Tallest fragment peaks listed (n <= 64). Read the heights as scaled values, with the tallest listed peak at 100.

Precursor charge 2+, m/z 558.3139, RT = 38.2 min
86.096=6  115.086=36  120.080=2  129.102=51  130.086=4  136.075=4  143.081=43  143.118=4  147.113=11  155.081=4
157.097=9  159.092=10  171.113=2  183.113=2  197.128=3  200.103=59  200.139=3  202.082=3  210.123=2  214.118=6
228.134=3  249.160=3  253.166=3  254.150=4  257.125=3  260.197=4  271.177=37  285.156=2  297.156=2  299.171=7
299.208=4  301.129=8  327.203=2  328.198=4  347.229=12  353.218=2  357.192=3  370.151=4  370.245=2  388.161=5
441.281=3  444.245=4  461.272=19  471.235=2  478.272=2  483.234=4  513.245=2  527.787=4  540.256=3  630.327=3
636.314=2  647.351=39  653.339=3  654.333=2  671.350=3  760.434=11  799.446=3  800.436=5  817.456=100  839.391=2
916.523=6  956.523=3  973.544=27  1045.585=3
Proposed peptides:
#1 AAGVGLWNSIK	50%
#2 AAGVGIWNSIK	50%
The sequence fits with Ile and with Leu.
Precursor neutral mass: 1114.613 Da
Ion assignments, taking the likeliest candidate:
| m/z | ion |
|---|---|
| 147.11 | y1 |
| 260.20 | y2 |
| 347.23 | y3 |
| 461.27 | y4 |
| 647.35 | y5 |
| 760.43 | y6 |
| 817.46 | y7 |
| 916.52 | y8 |
| 973.54 | y9 |
| 143.08 | b2 |
| 200.10 | b3 |
| 299.17 | b4 |
| 129.10 | y1-H2O |
| 130.09 | y1-NH3 |
| 444.25 | y4-NH3 |
| 630.33 | y5-NH3 |
| 799.45 | y7-H2O |
| 800.44 | y7-NH3 |
| 956.52 | y9-NH3 |
| 478.27 | y9-H2O++ |
| 115.09 | a2 |
| 271.18 | a4 |
| 143.12 | internal GL-CO |
| 157.10 | internal GV |
| 171.11 | internal GL |
| 202.08 | internal NS |
| 214.12 | internal GVG |
| 228.13 | internal AGV |
| 285.16 | internal AGVG |
| 301.13 | internal WN |
| 327.20 | internal GVGL |
| 357.19 | internal GLW |
| 370.15 | internal WNS-H2O |
| 388.16 | internal WNS |
| 471.24 | internal GLWN |
| 86.10 | imm. L/I |
| 159.09 | imm. W |

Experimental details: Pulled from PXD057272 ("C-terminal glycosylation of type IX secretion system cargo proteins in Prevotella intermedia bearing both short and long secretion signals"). Sample: Prevotella intermedia ATCC 25611 = DSM 20706. Conditions of this sample: strain: ATCC 25611; medium: brain-heart infusion and tryptic soy broth with hemin, vitamin K and cysteine; time: 24 h growth. The digesting enzyme was trypsin. Instrument | Orbitrap Fusion Lumos.